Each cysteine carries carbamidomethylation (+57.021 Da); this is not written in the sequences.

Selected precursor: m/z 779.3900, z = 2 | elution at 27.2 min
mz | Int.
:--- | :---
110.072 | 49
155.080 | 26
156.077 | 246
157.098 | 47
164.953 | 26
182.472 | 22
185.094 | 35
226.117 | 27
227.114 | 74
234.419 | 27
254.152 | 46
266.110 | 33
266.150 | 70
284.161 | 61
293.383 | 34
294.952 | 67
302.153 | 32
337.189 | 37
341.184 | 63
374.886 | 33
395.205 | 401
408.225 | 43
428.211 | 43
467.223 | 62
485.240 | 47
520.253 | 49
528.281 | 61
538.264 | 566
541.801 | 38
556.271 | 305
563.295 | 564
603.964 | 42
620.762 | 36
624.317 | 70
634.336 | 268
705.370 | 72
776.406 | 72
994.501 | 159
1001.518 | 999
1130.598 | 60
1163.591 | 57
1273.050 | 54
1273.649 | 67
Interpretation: SPVGSGAPQAAAPAPAAH as its M+1 isotope (90%)
Elemental formula: C67H105N21O22
Monoisotopic mass: 1555.7743 Da
Backbone bonds with an ion: 13 of 17
Organism: Homo sapiens
Neutral mass: 1556.765 Da (M+1 peak)
Residues the ladder does not order: S1-P2, P8-Q9, P13-A14, P15-A16
Ion assignments:
156.077  y1+
227.114  y2+
395.205  y4+
563.295  y6+
634.336  y7+
705.370  y8+
776.406  y9+
1001.518  y11+
1273.649  y15+
185.094  b2+
284.161  b3+
341.184  b4+
428.211  b5+
485.240  b6+
556.271  b7+
994.501  b12+
266.150  b3-H2O+
467.223  b6-H2O+
538.264  b7-H2O+
157.098  a2+
528.281  a7+
254.152  internal PVG
337.189  internal APAP
408.225  internal PAPAA
110.072  imm(H)

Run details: The specimen is from Homo sapiens. Fragmentation type: HCD.